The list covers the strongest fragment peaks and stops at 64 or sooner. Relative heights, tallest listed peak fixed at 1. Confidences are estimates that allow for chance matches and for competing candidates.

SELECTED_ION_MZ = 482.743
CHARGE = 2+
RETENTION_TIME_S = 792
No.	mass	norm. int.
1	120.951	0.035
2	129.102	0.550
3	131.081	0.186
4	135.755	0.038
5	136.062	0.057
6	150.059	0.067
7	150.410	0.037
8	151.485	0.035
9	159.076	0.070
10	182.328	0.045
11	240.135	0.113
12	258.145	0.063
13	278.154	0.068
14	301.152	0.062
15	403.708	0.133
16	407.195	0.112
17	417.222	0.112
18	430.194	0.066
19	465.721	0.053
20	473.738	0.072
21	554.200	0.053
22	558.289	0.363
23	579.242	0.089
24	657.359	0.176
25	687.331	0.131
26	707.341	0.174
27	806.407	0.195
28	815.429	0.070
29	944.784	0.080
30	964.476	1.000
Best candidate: SAVKGDEKM
Estimated probability: 99%
PTMs: none | Calculated mass: 963.4695 Da | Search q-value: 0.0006 | Protein: Nuclear inhibitor of protein phosphatase 1 (PPP1R8, Q12972) | Organism: Homo sapiens | Neutral mass: 963.471 Da | Residues the ladder does not order: S1-A2, G5-D6
Peaks accounted for:
150.059: y1 +M
278.154: y2 +K
407.195: y3 +E
579.242: y5 +GD
707.341: y6 +K
806.407: y7 +V
403.708: y7^2
159.076: b2 +SA
258.145: b3 +V
558.289: b6 +KGD
687.331: b7 +E
815.429: b8 +K
240.135: b3-H2O
131.081: a2
473.738: precursor-H2O^2
964.476: precursor
301.152: KGD internal
430.194: KGDE internal

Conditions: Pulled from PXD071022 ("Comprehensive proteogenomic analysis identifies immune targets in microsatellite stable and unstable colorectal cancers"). The sample is from Homo sapiens. Recorded for this sample: material: primary tumor tissue (rectum); clinical group: rectum adenocarcinoma; extract: HLA class I peptides (W6/32 immunoprecipitation). Digestion: none; peptides measured without protease treatment. Mass spectrometer: Orbitrap Ascend.